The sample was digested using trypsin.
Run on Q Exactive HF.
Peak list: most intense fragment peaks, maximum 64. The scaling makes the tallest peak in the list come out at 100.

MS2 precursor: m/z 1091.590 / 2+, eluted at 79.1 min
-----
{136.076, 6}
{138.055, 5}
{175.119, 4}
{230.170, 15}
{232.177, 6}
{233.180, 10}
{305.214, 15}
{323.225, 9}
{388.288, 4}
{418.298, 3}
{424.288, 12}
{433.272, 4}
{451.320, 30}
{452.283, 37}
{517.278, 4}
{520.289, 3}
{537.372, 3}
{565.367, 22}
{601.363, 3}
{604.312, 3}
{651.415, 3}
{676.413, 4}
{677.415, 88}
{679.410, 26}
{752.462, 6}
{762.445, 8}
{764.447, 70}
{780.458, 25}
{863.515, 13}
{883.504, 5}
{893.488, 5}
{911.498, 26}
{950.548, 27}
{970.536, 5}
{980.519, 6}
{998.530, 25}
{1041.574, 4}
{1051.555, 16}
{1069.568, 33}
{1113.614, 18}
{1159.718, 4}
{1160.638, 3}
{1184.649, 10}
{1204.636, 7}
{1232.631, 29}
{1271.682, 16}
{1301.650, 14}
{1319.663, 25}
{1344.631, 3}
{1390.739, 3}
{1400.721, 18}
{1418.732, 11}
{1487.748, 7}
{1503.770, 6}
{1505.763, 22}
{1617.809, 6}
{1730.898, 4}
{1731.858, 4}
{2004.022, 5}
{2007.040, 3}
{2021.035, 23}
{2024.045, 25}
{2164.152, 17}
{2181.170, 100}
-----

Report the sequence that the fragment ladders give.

Precursor record: m/z 1091.590 | charge 2+ | neutral mass 2181.165 Da.

y series, C-terminal end first, starting from the mass of water plus a proton (19.018):
y1 451.320: +432.302 = K(+304.21)
y3 677.415: +226.095 = tentatively E + P, order unknown
y4 764.447: +87.032 = S
y5 863.515: +99.068 = V
y6 950.548: +87.033 = S
y7 1113.614: +163.066 = Y
y8 1184.649: +71.035 = A
y9 1271.682: +87.033 = S
y11 1503.770: +232.088 = tentatively M + T, order unknown
y12 1617.809: +114.039 = N
y13 1730.898: +113.089 = L/I
From the last y ion to the intact peptide (MH+): 451.27 = F with the terminal +304.21

b ions read from the N-terminal end; the starting point is a proton (1.007):
b1 452.283: +451.276 = F with the terminal +304.21
b2 565.367: +113.084 = L/I
b3 679.410: +114.043 = N
b4 780.458: +101.048 = T
b5 911.498: +131.040 = M
b6 998.530: +87.032 = S
b7 1069.568: +71.038 = A
b8 1232.631: +163.063 = Y
b9 1319.663: +87.032 = S
b10 1418.732: +99.069 = V
b11 1505.763: +87.031 = S
b13 1731.858: +226.095 = tentatively E + P, order unknown
Last b ion to MH+ minus water: 432.30 = K(+304.21)

Sequence with mass gaps: [TMTpro]-FLNTMSAYSVS[gap 226.095]K[TMTpro]. Read L as L or I.

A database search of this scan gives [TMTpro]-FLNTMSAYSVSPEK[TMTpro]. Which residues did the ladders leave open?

The gap of 226.095 is PE, calculated 226.095.
Its calculated mass is 2181.164 Da, and the precursor gives 2181.165.

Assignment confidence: 99%
Matched peaks: y_3 677.42 | y_4 764.45 | b_1 452.28 | b_7 1069.57 | y_1 451.32 | b_8 1232.63 | y_6 950.55 | b_5 911.50 | b_3 679.41 | b_9 1319.66 | b_6 998.53 | b_4 780.46 | b_2 565.37 | b_11 1505.76 | y_7 1113.61 | b_10-H2O 1400.72 | y_9 1271.68 | b_7-H2O 1051.56 | intact tag 305.21 | b_9-H2O 1301.65 | y_5 863.52 | a_1 424.29 | b_10 1418.73 | y_8 1184.65 | b_4-H2O 762.45 | b_11-H2O 1487.75 | a_8 1204.64 | y_11 1503.77 | a_4 752.46 | immonium Y 136.08 | b_6-H2O 980.52 | y_12 1617.81 | a_5 883.50 | b_5-H2O 893.49 | a_6 970.54 | b_13 1731.86 | a_7 1041.57 | y_13 1730.90 | a_2 537.37 | a_10 1390.74 | a_3 651.42